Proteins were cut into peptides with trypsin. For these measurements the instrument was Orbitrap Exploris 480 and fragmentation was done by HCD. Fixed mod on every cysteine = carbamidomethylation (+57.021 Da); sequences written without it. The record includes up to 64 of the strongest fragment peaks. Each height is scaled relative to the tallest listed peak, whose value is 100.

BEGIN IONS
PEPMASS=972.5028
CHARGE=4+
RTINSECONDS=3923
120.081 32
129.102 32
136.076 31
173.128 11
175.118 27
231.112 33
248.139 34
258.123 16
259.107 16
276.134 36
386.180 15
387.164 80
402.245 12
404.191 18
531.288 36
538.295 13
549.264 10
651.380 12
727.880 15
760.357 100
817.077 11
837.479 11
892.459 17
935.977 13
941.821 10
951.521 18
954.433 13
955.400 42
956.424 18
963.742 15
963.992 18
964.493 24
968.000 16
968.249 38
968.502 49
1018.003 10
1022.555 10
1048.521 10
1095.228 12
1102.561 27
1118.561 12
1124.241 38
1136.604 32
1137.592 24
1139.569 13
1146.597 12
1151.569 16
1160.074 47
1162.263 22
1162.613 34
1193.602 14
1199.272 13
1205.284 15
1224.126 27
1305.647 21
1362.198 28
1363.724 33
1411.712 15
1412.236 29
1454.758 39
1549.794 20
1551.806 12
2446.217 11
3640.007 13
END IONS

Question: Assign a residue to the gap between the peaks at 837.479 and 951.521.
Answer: gap=114.042; residue=asparagine (N); residue mass=114.043

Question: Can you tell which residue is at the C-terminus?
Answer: R, that is, arginine.

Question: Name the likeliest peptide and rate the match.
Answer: QFQLSAQYVVLYKN[Deamidated]GIYSPHWNLNANSVIYVTR
Confidence in the match: good

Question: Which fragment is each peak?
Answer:
  175.118 y1+
  538.295 y4+
  651.380 y5+
  837.479 y7+
  951.521 y8+
  1022.555 y9+
  1136.604 y10+
  1363.724 y12+
  1549.794 y13+
  892.459 y15++
  935.977 y16++
  1102.561 y19++
  1160.074 y20++
  1224.126 y21++
  1305.647 y22++
  1362.198 y23++
  1095.228 y28+++
  1124.241 y29+++
  276.134 b2+
  404.191 b3+
  1151.569 y20-NH3++
  258.123 b2-H2O+
  259.107 b2-NH3+
  386.180 b3-H2O+
  387.164 b3-NH3+
  1146.597 b10-H2O+
  1551.806 b13-NH3+
  248.139 a2+
  968.000 precursor-H2O++++
  968.249 precursor-NH3++++
  120.081 imm F
  136.076 imm Y
  968.502 precursor-NH3++++ isotope

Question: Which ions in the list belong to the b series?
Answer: b2 and b3.

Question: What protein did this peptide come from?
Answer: Glycinin G4 (GY4, P02858, Glycine max), residues 422 to 454.

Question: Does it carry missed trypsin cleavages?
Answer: 1 skipped, after K13.